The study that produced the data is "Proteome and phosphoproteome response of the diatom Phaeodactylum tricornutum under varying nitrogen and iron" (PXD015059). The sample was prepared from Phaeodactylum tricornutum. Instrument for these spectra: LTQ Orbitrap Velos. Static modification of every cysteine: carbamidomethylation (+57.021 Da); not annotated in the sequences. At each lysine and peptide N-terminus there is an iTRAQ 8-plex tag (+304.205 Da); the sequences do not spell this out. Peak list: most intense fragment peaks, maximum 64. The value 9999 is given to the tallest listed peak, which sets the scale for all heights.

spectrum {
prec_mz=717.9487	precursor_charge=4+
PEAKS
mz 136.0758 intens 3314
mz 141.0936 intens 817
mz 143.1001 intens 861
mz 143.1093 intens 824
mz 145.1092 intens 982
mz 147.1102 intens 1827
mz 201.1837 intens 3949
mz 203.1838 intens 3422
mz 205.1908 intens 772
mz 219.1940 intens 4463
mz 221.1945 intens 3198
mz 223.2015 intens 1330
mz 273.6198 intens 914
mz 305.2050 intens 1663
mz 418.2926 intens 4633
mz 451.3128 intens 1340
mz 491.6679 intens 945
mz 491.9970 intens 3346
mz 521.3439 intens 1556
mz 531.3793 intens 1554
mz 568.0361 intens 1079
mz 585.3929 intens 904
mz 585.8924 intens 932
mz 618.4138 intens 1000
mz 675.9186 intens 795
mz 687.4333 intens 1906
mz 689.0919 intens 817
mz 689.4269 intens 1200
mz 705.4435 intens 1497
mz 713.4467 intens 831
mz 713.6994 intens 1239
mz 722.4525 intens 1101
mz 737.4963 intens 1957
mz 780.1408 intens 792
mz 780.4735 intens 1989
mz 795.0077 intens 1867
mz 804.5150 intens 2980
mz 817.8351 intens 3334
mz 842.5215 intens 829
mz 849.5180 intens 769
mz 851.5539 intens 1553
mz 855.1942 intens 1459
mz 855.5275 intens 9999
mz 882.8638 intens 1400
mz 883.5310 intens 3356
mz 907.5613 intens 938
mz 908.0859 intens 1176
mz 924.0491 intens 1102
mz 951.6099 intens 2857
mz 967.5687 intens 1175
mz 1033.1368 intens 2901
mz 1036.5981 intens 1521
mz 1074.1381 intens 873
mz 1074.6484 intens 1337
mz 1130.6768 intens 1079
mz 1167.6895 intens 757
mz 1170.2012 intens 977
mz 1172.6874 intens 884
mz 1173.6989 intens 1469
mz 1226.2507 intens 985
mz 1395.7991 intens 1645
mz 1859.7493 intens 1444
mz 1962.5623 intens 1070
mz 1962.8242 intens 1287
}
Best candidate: ILSSVYSLIDKGTKK
Confidence: near certain, 99%
Next best: none in contention
Mods: only the fixed ones
Mass error: -4.0 ppm
Measured neutral mass: 2867.766 Da
Order not fixed by the main ion series: G12-K14
Labelled peaks: immonium Y = 136.08, b1 = 418.29, y1 = 451.31, y5^3+ = 492.00, y4^2+ = 521.34, b2 = 531.38, y7^3+ = 568.04, b3 = 618.41, b4-18 = 687.43, y10^3+ = 689.09, y10^3+ isotope = 689.43, b4 = 705.44, p-18^4+ = 713.45, p-17^4+ = 713.70, y5^2+ = 737.50, y13^3+ = 780.14, y13^3+ isotope = 780.47, y6^2+ = 795.01, b5 = 804.52, y14^3+ = 817.84, y7^2+ = 851.55, y8^2+ = 908.09, y9^2+ = 951.61, b6 = 967.57, y10^2+ = 1033.14, b7-18 = 1036.60, b8 = 1167.69, y14^2+ = 1226.25, b10 = 1395.80